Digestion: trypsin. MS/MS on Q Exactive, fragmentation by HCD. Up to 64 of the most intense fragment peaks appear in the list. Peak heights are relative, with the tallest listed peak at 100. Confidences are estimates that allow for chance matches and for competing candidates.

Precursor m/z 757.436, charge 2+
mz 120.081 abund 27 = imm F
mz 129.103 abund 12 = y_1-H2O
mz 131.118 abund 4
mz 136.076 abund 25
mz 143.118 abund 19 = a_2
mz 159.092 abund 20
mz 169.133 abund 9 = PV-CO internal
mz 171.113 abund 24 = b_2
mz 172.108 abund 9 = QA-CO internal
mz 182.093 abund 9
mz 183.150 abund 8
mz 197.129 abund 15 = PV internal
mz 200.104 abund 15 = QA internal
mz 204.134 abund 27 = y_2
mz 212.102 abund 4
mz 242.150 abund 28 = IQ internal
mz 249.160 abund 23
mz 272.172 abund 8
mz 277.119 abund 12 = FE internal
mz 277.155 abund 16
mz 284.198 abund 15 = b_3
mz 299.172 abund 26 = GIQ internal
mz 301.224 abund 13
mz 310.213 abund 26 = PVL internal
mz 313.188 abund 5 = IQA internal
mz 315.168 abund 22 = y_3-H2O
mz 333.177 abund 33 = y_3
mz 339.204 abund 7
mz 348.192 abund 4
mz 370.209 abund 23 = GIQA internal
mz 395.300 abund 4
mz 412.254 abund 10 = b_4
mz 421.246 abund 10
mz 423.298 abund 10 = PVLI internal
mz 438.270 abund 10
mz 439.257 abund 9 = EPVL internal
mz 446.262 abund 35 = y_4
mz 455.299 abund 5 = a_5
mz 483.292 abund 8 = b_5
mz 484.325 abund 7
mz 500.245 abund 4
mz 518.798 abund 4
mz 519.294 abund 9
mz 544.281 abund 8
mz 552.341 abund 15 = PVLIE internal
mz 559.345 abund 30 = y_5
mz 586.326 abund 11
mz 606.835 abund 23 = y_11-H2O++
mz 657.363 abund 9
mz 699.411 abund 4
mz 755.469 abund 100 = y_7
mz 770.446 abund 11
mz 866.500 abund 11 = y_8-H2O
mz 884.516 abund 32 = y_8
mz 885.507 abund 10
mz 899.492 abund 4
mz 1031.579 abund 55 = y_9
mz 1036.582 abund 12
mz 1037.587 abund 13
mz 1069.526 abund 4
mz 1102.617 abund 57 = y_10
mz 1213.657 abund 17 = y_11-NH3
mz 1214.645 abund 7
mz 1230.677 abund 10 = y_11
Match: LGIQAFEPVLIEGK
Confidence in the match: 0.99
PTMs: none
Elemental formula: C71H116N16O20
Theoretical neutral mass: 1512.8552 Da
Share of listed intensity explained: 73%
Cleavages seen: 10 of 13
Observed mass: 1512.857 Da